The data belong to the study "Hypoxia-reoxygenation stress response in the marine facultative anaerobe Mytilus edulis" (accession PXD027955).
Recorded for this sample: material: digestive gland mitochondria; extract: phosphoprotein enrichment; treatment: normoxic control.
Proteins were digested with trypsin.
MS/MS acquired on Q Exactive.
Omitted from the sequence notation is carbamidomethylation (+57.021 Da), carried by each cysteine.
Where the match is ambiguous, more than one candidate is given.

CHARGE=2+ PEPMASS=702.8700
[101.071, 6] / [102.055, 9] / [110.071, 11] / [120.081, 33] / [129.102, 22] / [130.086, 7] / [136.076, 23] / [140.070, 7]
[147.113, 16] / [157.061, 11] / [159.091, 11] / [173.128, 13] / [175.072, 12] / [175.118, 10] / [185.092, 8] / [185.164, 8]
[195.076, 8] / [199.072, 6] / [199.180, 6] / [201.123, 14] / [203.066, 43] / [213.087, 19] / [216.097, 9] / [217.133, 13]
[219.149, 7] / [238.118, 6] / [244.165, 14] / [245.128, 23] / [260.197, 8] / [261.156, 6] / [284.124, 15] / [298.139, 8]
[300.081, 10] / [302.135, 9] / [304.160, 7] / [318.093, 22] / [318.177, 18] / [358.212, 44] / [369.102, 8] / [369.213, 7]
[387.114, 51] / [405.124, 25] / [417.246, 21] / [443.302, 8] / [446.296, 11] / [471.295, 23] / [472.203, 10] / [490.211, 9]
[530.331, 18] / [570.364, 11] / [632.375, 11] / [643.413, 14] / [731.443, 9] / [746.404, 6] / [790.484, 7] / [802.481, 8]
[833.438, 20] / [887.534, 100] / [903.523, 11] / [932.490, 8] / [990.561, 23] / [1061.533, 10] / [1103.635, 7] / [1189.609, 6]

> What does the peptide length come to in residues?
Number of residues: 13.

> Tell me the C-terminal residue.
It is lysine (K).

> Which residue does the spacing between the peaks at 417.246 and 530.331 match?
Taking the difference yields 113.085, in agreement with leucine or isoleucine (L/I), residue mass 113.084.

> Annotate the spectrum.
- 147.113: y1
- 261.156: y2
- 318.177: y3
- 417.246: y4
- 530.331: y5
- 643.413: y6
- 790.484: y7
- 887.534: y8
- 203.066: b2
- 318.093: b3
- 405.124: b4
- 129.102: y1-H2O
- 130.086: y1-NH3
- 300.081: b3-H2O
- 387.114: b4-H2O
- 175.072: a2
- 173.128: int SI-CO
- 201.123: int SI
- 217.133: int PF-CO
- 245.128: int PF
- 358.212: int IPF
- 471.295: int IPFL
- 570.364: int PFLLV
- 120.081: imm F

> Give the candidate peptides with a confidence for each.
SDDSIPFLLVGNK - confident

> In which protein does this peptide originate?
RALA (MEDL_5912, A0A8S3Q2M6), residues 190 to 202.

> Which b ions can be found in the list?
b2, b3 and b4.

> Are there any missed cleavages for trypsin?
No missed cleavages.

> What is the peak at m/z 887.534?
Peak at m/z 887.534, assigned y8: the last 8 residues (PFLLVGNK), charge 1+.